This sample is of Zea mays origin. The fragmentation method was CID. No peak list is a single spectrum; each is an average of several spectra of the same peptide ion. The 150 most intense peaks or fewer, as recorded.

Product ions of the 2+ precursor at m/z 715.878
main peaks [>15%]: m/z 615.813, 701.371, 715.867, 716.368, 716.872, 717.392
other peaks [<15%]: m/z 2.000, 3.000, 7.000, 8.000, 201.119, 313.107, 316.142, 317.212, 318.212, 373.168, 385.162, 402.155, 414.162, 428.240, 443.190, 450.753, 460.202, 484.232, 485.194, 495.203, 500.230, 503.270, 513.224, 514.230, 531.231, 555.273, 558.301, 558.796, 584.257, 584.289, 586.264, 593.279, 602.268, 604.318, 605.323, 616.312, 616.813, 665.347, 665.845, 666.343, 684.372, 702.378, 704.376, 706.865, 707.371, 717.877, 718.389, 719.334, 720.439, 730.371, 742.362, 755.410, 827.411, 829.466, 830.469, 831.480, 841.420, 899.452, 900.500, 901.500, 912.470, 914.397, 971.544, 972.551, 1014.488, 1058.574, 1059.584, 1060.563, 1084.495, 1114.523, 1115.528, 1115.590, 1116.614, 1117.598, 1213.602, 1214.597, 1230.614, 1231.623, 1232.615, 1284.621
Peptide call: TVDGSAAKPTGEVAK (confidence 0.99)
Calculated mass: 1429.7413 Da
Bond coverage: 13 of 14
Peak assignments: 715.867 [p++], 716.368 [p++ 13C], 716.872 [p++ 13C2], 701.371 [y7], 615.813 [y13++], 616.312 [y13++ 13C], 829.466 [y8], 1230.614 [y13], 513.224 [b6-H2O], 702.378 [y7 13C], 558.301 [y12++], 558.796 [y12++ 13C], 971.544 [y10], 900.500 [y9], 1231.623 [y13 13C], 665.347 [y14++], 972.551 [y10 13C], 706.865 [p-H2O++], 484.232 [b11-H2O++], 616.813 [y13++ 13C2], 901.500 [y9 13C], 665.845 [y14++ 13C], 503.270 [y5], 584.257 [b7-H2O], 830.469 [y8 13C], 1114.523 [b12], 730.371 [b8], 1284.621 [b14], 531.231 [b6], 707.371 [p-H2O++ 13C], 1058.574 [y11], 1115.590 [y12], 602.268 [b7], 1059.584 [y11 13C], 460.202 [b5], 1214.597 [b13 13C], 555.273 [int(PTGEVA)], 373.168 [b4], 1115.528 [b12 13C], 385.162 [int(PTGE)], 450.753 [y9++], 604.318 [y6], 201.119 [b2], 316.142 [b3], 1213.602 [b13], 831.480 [y8 13C2], 428.240 [y4-H2O], 514.230 [b6-H2O 13C], 317.212 [y3], 827.411 [b9], 1232.615 [y13 13C2], 666.343 [y14++ 13C2], 605.323 [y6 13C]